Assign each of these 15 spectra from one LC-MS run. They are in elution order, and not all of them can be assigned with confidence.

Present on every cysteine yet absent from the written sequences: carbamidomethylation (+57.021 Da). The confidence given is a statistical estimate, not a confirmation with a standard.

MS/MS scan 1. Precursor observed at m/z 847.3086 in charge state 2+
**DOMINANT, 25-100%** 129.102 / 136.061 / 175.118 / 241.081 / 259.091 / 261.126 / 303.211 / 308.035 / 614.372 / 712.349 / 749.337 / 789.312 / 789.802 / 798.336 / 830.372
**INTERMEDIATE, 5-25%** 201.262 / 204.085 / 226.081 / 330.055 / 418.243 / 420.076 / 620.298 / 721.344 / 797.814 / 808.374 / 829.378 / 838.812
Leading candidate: EEEES[Phospho]DSSTSDDKR (prob. 65%); else EEEESDS[Phospho]STSDDKR (prob. 35%)
Localization is not certain.
Assigned peaks for the leading candidate:
  303.211 y(2)
  241.081 b(2)-H2O
  175.118 y(1)
  259.091 b(2)
  721.344 y(6)
  808.374 y(7)
  620.298 y(5)
  418.243 y(3)

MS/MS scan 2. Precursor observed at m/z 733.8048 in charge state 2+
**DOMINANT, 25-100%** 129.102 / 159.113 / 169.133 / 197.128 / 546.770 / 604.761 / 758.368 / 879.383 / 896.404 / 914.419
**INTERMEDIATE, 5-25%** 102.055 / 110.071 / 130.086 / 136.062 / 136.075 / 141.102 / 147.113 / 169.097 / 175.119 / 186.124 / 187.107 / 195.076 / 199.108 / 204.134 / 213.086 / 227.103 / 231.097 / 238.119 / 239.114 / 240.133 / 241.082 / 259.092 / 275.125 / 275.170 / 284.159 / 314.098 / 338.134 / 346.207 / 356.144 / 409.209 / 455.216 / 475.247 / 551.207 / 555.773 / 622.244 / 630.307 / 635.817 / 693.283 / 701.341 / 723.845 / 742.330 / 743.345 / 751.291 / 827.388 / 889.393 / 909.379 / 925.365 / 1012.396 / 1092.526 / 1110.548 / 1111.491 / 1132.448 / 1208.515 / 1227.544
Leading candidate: EEPVSS[Phospho]GPEEAAGK (prob. 98%)
Modified residues: phosphorylation on S6
Species: Macaca mulatta
Assigned peaks:
  169.133 int PV-CO
  914.419 y(10)-H3PO4
  129.102 y(1)-H2O
  604.761 y(12)++
  197.128 int PV
  758.368 y(8)
  259.092 b(2)
  204.134 y(2)
  231.097 a(2)
  338.134 b(3)-H2O
  275.170 y(3)
  1012.396 y(10)
  346.207 y(4)
  147.113 y(1)
  356.144 b(3)
  555.773 y(12)-H3PO4++
  241.082 b(2)-H2O
  827.388 y(9)-H3PO4
  284.159 int PVS
  227.103 int EP
  187.107 y(2)-NH3
  1110.548 y(12)-H3PO4
  130.086 y(1)-NH3
  701.341 y(7)
  102.055 a(1)
  199.108 int EP-CO
  186.124 y(2)-H2O
  925.365 y(9)
  475.247 y(5)
  455.216 b(4)
  1208.515 y(12)

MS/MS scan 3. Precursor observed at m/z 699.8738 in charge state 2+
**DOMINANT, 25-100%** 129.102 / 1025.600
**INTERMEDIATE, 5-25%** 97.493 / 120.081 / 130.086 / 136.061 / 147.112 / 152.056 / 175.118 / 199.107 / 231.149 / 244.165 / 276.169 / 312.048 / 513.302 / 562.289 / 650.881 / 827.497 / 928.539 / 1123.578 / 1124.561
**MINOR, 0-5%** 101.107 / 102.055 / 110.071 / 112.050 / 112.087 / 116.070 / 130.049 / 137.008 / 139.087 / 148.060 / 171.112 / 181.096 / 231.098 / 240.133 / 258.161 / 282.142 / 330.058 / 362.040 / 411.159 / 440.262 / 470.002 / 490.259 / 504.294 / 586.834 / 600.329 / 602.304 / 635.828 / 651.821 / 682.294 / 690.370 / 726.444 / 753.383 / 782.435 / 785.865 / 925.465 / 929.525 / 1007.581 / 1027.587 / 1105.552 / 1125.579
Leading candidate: KFPTTATKIS[Phospho]PK (prob. 98%)
Modified residues: phosphorylation on S10
Species: Macaca mulatta
Assigned peaks:
  129.102 y(1)-H2O
  1025.600 y(10)-H3PO4
  1123.578 y(10)
  244.165 y(2)
  513.302 y(10)-H3PO4++
  562.289 y(10)++
  276.169 b(2)
  120.081 immonium F
  650.881 precursor-H3PO4++
  199.107 int PT
  147.112 y(1)
  130.086 y(1)-NH3
  928.539 y(9)-H3PO4
  827.497 y(8)-H3PO4
  171.112 int PT-CO
  1105.552 y(10)-H2O
  925.465 y(8)
  586.834 y(11)-H3PO4++
  753.383 y(6)
  635.828 y(11)++
  600.329 int PTTATK
  258.161 b(2)-H2O
  726.444 y(7)-H3PO4
  181.096 int PT-H2O
  411.159 y(3)
  101.107 a(1)

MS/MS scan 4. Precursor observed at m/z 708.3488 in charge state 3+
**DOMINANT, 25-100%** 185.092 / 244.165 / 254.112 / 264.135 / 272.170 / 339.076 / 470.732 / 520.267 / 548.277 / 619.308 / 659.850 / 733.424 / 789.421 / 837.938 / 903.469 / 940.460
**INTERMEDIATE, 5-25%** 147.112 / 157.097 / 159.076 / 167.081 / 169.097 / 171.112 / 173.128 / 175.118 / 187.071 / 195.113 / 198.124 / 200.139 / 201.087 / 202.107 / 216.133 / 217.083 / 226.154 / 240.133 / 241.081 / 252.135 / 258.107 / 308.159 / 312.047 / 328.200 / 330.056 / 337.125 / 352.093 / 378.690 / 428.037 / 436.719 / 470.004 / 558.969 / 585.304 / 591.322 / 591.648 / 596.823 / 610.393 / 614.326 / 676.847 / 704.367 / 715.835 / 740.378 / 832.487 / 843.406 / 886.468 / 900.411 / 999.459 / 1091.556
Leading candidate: SPS[Phospho]PPPKVVDVPSHASQSAR (prob. 75%); else S[Phospho]PSPPPKVVDVPSHASQSAR (prob. 20%)
Localization is not certain.
Assigned peaks for the leading candidate:
  940.460 y(9)
  520.267 y(10)++
  619.308 y(6)
  470.732 y(9)++
  185.092 b(2)
  254.112 b(3)-H3PO4
  789.421 y(15)++
  548.277 y(5)
  175.118 y(1)
  886.468 y(17)++
  591.322 y(17)+++
  843.406 y(8)
  157.097 a(2)
  378.690 y(7)++
  676.847 y(13)++
  167.081 b(2)-H2O
  352.093 b(3)

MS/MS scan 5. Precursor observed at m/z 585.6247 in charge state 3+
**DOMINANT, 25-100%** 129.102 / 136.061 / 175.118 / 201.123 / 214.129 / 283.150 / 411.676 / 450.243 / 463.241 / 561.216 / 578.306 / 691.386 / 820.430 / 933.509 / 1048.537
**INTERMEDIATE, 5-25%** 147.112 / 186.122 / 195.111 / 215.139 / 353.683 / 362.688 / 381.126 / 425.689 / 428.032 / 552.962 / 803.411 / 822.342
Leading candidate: RGS[Phospho]PTKDIEIQFQR (prob. 99%)
Modified residues: phosphorylation on S3
Assigned peaks:
  691.386 y(5)
  578.306 y(4)
  820.430 y(6)
  283.150 b(3)-H3PO4
  450.243 y(3)
  933.509 y(7)
  1048.537 y(8)
  214.129 b(2)
  561.216 b(5)-H2O
  175.118 y(1)
  411.676 b(7)++
  381.126 b(3)
  362.688 b(7)-H3PO4++
  822.342 b(7)
  552.962 precursor-H3PO4+++

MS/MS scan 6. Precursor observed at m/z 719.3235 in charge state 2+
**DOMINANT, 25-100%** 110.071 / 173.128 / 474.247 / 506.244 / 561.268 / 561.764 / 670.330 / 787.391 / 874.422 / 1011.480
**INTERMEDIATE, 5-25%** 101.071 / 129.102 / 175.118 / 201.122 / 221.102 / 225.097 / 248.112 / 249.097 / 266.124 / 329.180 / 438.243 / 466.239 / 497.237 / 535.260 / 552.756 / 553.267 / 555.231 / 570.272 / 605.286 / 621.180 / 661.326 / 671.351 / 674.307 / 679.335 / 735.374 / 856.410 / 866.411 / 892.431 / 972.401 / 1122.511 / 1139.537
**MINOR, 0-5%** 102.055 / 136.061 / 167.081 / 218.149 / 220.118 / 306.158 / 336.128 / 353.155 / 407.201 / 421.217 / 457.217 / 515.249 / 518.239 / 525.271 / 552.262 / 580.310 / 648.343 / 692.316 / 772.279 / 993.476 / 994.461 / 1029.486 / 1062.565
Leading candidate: SIQHSIS[Phospho]MPAMR (prob. 99%)
Modified residues: phosphorylation on S7
Assigned peaks:
  874.422 y(8)-H3PO4
  670.330 precursor-H3PO4++
  1011.480 y(9)-H3PO4
  173.128 a(2)
  110.071 immonium H
  474.247 y(4)
  787.391 y(7)-H3PO4
  506.244 y(9)-H3PO4++
  674.307 y(6)-H3PO4
  101.071 immonium Q
  605.286 y(5)
  201.122 b(2)
  175.118 y(1)
  553.267 b(5)
  466.239 b(4)
  438.243 a(4)
  555.231 y(9)++
  329.180 b(3)
  1139.537 y(10)-H3PO4
  225.097 int HS
  735.374 b(7)-H3PO4
  535.260 b(5)-H2O
  570.272 y(10)-H3PO4++
  866.411 b(8)-H3PO4
  972.401 y(8)
  266.124 int QH
  648.343 b(6)-H2O
  457.217 y(4)-NH3
  772.279 y(6)
  306.158 y(2)
  353.155 int QHS
  525.271 a(5)

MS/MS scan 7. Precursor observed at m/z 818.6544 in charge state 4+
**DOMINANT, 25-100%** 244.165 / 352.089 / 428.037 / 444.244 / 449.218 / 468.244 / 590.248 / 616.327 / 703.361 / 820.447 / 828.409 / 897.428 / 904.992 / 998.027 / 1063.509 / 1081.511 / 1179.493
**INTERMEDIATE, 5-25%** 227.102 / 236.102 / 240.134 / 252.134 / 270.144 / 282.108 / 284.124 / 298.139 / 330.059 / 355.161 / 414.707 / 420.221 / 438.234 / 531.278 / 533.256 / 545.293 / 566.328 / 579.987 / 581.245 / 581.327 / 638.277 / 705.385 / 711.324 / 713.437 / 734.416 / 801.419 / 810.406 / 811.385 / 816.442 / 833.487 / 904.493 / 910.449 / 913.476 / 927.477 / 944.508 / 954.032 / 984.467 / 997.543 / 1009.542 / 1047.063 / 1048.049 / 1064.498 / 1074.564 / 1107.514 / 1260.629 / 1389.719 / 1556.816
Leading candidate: ADPALLNNHSNLKPAPTAPAVPSS[Phospho]PDATPEAK (prob. 90%)
Modified residues: phosphorylation on S24
Species: Macaca mulatta
Assigned peaks:
  590.248 y(11)++
  828.409 y(8)
  444.244 y(4)
  1179.493 y(11)
  449.218 y(9)-H3PO4++
  897.428 y(9)-H3PO4
  616.327 y(6)
  352.089 int PSS[Phospho]
  1081.511 y(11)-H3PO4
  468.244 b(5)
  913.476 b(18)++
  355.161 b(4)
  1260.629 b(12)
  438.234 int PAPTA
  545.293 y(5)
  810.406 y(8)-H2O
  1047.063 b(21)++
  581.327 b(6)
  811.385 y(8)-NH3
  984.467 y(10)-H3PO4
  270.144 int APT
  414.707 y(8)++
  284.124 b(3)
  581.245 y(11)-H2O++
  227.102 int PE
  298.139 int PEA
  252.134 int APT-H2O
  240.134 int APA
  1556.816 b(15)

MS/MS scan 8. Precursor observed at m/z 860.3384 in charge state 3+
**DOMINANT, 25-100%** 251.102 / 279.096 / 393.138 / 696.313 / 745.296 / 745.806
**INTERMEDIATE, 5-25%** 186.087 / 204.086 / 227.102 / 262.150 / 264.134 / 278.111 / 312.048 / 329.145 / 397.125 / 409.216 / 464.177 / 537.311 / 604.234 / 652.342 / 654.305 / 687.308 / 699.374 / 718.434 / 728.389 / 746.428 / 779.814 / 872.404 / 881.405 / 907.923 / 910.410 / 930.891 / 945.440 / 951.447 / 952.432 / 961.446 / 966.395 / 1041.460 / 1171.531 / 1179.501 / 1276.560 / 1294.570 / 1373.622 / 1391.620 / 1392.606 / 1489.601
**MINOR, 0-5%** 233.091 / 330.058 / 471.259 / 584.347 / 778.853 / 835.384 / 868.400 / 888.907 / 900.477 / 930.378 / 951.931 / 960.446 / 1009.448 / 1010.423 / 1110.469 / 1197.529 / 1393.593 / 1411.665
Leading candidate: DYNASASTIS[Phospho]PPSS[Phospho]MEEDKFSR (prob. 75%); else DYNASASTIS[Phospho]PPS[Phospho]SMEEDKFSR (prob. 20%)
Localization is not certain.
Assigned peaks for the leading candidate:
  251.102 a(2)
  696.313 y(12)-H3PO4++
  279.096 b(2)
  393.138 b(3)
  745.296 y(12)++
  464.177 b(4)
  537.311 y(4)
  1391.620 y(12)-H3PO4
  779.814 y(13)-H3PO4++
  262.150 y(2)
  278.111 int YN
  1294.570 y(11)-H3PO4
  604.234 b(6)-H2O
  1489.601 y(12)
  186.087 int NA
  409.216 y(3)
  652.342 y(5)
  1041.460 y(8)

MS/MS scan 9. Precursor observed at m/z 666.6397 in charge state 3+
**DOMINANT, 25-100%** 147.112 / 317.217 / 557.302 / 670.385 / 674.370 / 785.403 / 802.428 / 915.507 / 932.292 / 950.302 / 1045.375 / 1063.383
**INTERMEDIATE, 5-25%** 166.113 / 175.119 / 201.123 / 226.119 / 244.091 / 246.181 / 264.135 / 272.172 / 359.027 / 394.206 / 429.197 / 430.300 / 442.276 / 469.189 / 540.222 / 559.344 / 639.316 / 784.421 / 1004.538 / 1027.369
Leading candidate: AGM[Oxidation]SSNQSVS[Phospho]SPVLDAVPR (prob. 40%); else AGM[Oxidation]SSNQSVSS[Phospho]PVLDAVPR (prob. 30%); else AGM[Oxidation]SSNQS[Phospho]VSSPVLDAVPR (prob. 10%)
Localization is not certain.
Assigned peaks for the leading candidate:
  557.302 y(5)
  1045.375 b(10)
  670.385 y(6)
  442.276 y(4)
  175.119 y(1)
  272.172 y(2)

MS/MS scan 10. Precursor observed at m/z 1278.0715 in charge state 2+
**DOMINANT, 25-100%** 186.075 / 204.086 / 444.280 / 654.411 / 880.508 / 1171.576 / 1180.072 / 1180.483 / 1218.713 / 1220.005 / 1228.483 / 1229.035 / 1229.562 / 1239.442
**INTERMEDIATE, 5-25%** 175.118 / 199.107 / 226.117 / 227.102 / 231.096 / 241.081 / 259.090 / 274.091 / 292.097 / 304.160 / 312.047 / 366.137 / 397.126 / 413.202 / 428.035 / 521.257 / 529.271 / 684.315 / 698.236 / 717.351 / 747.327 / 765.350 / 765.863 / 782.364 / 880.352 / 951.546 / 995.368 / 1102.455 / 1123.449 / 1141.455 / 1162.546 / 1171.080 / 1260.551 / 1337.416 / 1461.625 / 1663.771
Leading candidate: KGSS[Phospho]EES[Phospho]LDEDPGLAPEPLPTVK (prob. 45%); else KGS[Phospho]SEES[Phospho]LDEDPGLAPEPLPTVK (prob. 40%); else KGS[Phospho]S[Phospho]EESLDEDPGLAPEPLPTVK (prob. 5%)
Localization is not certain.
Assigned peaks for the leading candidate:
  1218.713 y(12)
  444.280 y(4)
  880.508 y(8)
  654.411 y(6)
  1239.442 b(11)-H3PO4
  951.546 y(9)
  880.352 b(8)-H3PO4
  1337.416 b(11)
  995.368 b(9)-H3PO4
  698.236 b(6)

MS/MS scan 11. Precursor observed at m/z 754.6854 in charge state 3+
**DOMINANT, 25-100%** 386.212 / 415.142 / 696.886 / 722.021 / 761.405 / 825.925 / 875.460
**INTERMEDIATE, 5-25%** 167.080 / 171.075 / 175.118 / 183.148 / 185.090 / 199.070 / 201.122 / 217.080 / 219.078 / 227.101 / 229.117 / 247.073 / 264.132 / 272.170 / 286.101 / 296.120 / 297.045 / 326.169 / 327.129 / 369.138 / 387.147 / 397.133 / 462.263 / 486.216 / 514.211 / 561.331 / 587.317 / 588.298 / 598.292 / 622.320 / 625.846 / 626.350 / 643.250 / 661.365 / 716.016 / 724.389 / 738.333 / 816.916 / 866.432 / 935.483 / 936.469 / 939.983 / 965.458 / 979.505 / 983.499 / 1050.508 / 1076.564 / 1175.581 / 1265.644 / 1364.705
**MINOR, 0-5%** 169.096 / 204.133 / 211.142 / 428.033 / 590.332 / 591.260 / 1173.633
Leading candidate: S[Phospho]ESEVEEAAAIIAQRPDNPR (prob. 95%)
Modified residues: phosphorylation on S1
Assigned peaks:
  825.925 y(15)++
  875.460 y(16)++
  386.212 y(3)
  761.405 y(14)++
  696.886 y(13)++
  415.142 b(4)-H3PO4
  722.021 precursor-H3PO4+++
  939.983 y(17)++
  514.211 b(5)-H3PO4
  935.483 y(8)-H2O
  199.070 b(2)-H3PO4
  661.365 y(12)++
  983.499 y(18)++
  286.101 b(3)-H3PO4
  175.118 y(1)
  217.080 int ES
  816.916 y(15)-H2O++
  272.170 y(2)
  201.122 int EV-CO
  297.045 b(2)
  626.350 y(11)++ iso1
  625.846 y(11)++
  598.292 y(5)
  643.250 b(6)-H3PO4
  327.129 int PDN
  229.117 int EV
  590.332 y(10)++

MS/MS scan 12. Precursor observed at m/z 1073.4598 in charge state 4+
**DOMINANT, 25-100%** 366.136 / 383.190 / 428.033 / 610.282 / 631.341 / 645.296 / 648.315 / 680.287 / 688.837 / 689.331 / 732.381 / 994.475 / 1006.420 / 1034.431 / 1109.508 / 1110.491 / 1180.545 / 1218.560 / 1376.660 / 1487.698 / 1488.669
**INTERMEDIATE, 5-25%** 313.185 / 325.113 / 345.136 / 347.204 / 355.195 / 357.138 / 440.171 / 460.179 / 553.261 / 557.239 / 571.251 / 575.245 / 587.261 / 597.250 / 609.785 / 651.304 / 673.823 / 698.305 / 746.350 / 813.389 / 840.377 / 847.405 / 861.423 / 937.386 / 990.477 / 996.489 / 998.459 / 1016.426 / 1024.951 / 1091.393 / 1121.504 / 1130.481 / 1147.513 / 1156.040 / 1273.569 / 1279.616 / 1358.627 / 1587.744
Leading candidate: SQEMVMEQAIPPDSAET[Phospho]PTDSETDGSTPVADFDTPGTTQK (prob. 30%); else SQEMVMEQAIPPDS[Phospho]AETPTDSETDGSTPVADFDTPGTTQK (prob. 15%); else SQEMVMEQAIPPDSAETPTDS[Phospho]ETDGSTPVADFDTPGTTQK (prob. 10%); else SQEMVMEQAIPPDSAETPTDSETDGST[Phospho]PVADFDTPGTTQK (prob. 10%)
Localization is not certain.
Assigned peaks for the leading candidate:
  1376.660 y(13)
  631.341 y(6)
  1180.545 y(11)
  1109.508 y(10)
  1034.431 b(9)
  688.837 y(13)++
  994.475 y(9)
  732.381 y(7)
  383.190 int PVAD
  1147.513 b(10)
  597.250 int PPDSAE
  847.405 y(8)
  1279.616 y(12)
  575.245 b(5)
  1016.426 b(9)-H2O
  1130.481 b(10)-NH3
  345.136 b(3)
  557.239 b(5)-H2O
  313.185 int QAI

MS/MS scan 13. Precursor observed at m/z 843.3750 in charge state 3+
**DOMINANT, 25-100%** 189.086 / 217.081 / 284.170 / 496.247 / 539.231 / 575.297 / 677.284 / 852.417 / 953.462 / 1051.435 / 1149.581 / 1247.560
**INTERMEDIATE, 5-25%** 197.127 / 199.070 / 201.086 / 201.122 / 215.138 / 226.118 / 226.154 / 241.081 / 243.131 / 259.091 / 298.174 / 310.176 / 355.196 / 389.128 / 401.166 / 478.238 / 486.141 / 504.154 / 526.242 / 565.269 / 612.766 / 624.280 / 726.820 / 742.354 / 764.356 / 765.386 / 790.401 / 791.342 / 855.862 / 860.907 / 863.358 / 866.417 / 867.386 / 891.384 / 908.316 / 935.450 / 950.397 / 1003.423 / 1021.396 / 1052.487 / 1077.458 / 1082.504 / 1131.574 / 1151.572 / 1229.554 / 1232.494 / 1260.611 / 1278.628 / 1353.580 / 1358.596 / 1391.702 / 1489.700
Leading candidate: SEGDDYSATLLEPVTSSLS[Phospho]PDHK (prob. 98%)
Modified residues: phosphorylation on S19
Assigned peaks:
  1149.581 y(11)-H3PO4
  1247.560 y(11)
  189.086 a(2)
  217.081 b(2)
  953.462 y(9)-H3PO4
  496.247 y(4)
  1051.435 y(9)
  575.297 y(11)-H3PO4++
  284.170 y(2)
  852.417 y(15)++
  197.127 int PV
  1278.628 y(12)-H3PO4
  765.386 y(7)-H3PO4
  908.316 b(9)-H2O
  243.131 int LE
  215.138 int TL
  1021.396 b(10)-H2O
  950.397 y(8)
  486.141 b(5)-H2O
  1229.554 y(11)-H2O
  624.280 y(11)++
  1391.702 y(13)-H3PO4
  863.358 y(7)
  199.070 b(2)-H2O
  298.174 int PVT
  478.238 y(4)-H2O
  1358.596 y(12)-H2O
  504.154 b(5)
  565.269 y(5)-H3PO4
  389.128 b(4)
  1489.700 y(13)
  201.122 int VT

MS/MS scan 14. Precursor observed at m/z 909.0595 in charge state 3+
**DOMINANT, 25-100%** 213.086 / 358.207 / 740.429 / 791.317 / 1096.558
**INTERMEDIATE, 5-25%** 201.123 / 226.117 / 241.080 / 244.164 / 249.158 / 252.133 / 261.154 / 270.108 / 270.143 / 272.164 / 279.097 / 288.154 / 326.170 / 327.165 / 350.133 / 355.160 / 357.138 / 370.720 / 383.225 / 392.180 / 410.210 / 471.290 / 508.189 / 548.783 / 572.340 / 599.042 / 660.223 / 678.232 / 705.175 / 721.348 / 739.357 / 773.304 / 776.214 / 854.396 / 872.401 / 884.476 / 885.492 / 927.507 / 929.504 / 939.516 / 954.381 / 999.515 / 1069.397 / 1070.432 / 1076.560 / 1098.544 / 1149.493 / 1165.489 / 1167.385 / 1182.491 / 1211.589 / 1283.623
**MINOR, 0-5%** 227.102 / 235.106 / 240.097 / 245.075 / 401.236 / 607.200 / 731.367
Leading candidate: DSYS[Phospho]GDALYDLYADPDGSPATLPGGK (prob. 55%); else DS[Phospho]YSGDALYDLYADPDGSPATLPGGK (prob. 45%)
Localization is not certain.
Assigned peaks for the leading candidate:
  358.207 y(4)
  740.429 y(8)
  1096.558 y(12)
  791.317 b(8)-H3PO4
  213.086 int DP
  270.143 int PAT
  548.783 y(12)++
  884.476 y(10)
  471.290 y(5)
  1182.491 b(11)-H3PO4
  261.154 y(3)
  357.138 int PDGS
  1211.589 y(13)
  392.180 int LYD
  350.133 int YAD
  1167.385 b(10)
  678.232 b(7)-H3PO4
  252.133 int PAT-H2O
  999.515 y(11)
  270.108 int PDG
  572.340 y(6)
  1069.397 b(10)-H3PO4
  279.097 int YD
  383.225 int PATL
  954.381 b(9)-H3PO4
  705.175 b(6)
  370.720 y(8)++
  776.214 b(7)
  235.106 int YA
  607.200 b(6)-H3PO4

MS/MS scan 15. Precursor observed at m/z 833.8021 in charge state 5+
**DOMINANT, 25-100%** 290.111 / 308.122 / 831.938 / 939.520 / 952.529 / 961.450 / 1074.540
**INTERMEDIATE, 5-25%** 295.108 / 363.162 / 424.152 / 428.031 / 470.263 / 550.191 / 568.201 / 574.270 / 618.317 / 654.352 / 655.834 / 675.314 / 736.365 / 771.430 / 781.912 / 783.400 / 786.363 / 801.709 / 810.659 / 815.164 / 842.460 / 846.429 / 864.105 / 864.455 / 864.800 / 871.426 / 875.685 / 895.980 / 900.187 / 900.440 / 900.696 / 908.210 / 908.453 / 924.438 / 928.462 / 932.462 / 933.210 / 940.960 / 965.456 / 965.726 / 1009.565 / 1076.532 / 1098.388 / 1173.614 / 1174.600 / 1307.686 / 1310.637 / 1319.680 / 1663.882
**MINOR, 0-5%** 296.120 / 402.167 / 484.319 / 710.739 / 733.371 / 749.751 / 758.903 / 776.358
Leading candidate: GSYMEVEDNRS[Phospho]QVETDDLILKPGVVHVIDIDRGEEK (prob. 60%); else GSYMEVEDNRSQVET[Phospho]DDLILKPGVVHVIDIDRGEEK (prob. 25%)
Localization is not certain.
Assigned peaks for the leading candidate:
  831.938 y(15)++
  290.111 b(3)-H2O
  1074.540 y(9)
  952.529 y(17)++
  308.122 b(3)
  961.450 y(8)
  895.980 y(16)++
  1173.614 y(10)
  846.429 y(7)
  618.317 y(5)
  550.191 b(5)-H2O
  655.834 y(11)++
  1310.637 y(11)
  295.108 int YM
  568.201 b(5)
  424.152 int YME
  783.400 y(14)++
  710.739 y(19)+++

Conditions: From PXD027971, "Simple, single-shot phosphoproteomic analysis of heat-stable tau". The study covers Macaca mulatta and Rattus norvegicus. Sample details: material: dorsolateral prefrontal cortex; time: 7 years of age; age group: young; extract: heat-stable fraction, TiO2 phosphopeptide enrichment. Digestion: trypsin. What were the spectra measured on? Q Exactive.